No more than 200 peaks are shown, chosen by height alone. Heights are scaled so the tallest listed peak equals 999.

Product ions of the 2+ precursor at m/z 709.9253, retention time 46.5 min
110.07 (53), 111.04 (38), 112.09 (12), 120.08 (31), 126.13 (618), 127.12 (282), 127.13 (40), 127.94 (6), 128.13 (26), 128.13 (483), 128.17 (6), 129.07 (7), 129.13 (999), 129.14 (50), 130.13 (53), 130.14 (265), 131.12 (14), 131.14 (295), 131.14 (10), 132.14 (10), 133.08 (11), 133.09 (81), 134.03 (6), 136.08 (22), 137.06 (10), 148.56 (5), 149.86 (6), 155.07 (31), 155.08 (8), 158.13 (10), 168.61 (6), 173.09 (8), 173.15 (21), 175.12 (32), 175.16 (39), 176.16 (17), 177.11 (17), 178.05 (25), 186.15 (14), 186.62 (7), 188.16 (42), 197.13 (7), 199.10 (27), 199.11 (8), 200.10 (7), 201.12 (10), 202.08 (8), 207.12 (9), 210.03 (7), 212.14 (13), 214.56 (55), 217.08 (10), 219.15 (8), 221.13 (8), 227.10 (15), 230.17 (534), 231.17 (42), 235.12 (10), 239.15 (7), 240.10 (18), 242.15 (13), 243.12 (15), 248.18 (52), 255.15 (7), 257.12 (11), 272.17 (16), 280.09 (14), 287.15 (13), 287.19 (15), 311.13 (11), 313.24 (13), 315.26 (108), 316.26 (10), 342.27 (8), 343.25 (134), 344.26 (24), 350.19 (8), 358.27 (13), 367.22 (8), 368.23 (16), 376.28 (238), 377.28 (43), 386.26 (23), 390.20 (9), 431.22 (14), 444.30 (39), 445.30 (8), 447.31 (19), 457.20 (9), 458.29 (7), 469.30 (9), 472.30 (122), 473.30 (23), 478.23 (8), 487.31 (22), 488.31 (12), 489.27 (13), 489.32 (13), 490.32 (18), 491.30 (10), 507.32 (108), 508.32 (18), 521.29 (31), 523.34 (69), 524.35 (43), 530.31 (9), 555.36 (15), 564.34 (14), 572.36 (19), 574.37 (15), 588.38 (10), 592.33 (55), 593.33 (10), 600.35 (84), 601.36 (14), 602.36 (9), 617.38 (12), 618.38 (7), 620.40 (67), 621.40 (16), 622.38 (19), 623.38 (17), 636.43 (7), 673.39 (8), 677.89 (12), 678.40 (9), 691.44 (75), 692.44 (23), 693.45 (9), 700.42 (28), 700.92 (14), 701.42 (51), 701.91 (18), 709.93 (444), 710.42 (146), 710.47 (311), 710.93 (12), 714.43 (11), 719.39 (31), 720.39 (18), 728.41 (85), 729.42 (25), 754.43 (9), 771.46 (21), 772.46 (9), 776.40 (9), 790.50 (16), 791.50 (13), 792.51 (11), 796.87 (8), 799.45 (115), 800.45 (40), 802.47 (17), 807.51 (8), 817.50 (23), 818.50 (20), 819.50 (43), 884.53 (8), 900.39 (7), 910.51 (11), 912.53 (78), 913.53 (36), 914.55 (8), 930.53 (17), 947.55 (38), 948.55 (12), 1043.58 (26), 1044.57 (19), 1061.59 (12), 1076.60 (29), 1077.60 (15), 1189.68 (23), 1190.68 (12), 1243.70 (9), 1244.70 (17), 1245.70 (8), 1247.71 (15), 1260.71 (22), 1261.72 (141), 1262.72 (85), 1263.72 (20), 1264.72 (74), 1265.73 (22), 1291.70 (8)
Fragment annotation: 376.28 y1, 507.32 y2, 620.40 y3, 691.44 y4, 819.50 y5, 947.55 y6, 1076.60 y7, 343.25 b1, 472.30 b2, 600.35 b3, 728.41 b4, 799.45 b5, 912.53 b6, 1043.58 b7, 358.27 y1-H2O, 802.47 y5-NH3, 930.53 y6-NH3, 315.26 a1, 444.30 a2, 572.36 a3, 700.42 a4, 771.46 a5, 884.53 a6, 701.42 precursor-NH3²⁺, 709.93 precursor²⁺, 457.20 internal EQQA, 230.17 cleaved tag, 126.13 reporter ion, 127.12 reporter ion, 127.13 reporter ion, 128.13 reporter ion, 128.13 reporter ion, 129.13 reporter ion, 129.14 reporter ion, 130.13 reporter ion, 130.14 reporter ion, 131.14 reporter ion, 131.14 reporter ion, 132.14 reporter ion M+1, 231.17 cleaved tag M+1, 316.26 a1 M+1, 344.26 b1 M+1, 377.28 y1 M+1, 445.30 a2 M+1, 473.30 b2 M+1, 508.32 y2 M+1, 601.36 b3 M+1, 621.40 y3 M+1, 692.44 y4 M+1, 693.45 y4 M+2, 701.91 precursor-NH3²⁺ M+1, 710.42 precursor²⁺ M+1, 710.93 precursor²⁺ M+2, 729.42 b4 M+1, 772.46 a5 M+1, 800.45 b5 M+1, 913.53 b6 M+1, 948.55 y6 M+1, 1044.57 b7 M+1, 1077.60 y7 M+1
First choice: [TMT6plex]-LEQQALMK[TMT6plex], probability 99%
Molecular formula: C57[13C]8H113N13[15N]2O17S; Monoisotopic mass: 1417.8369 Da; Precursor error: -0.6 ppm; Intensity explained: 71%; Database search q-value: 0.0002

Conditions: Proteolysis was carried out with trypsin.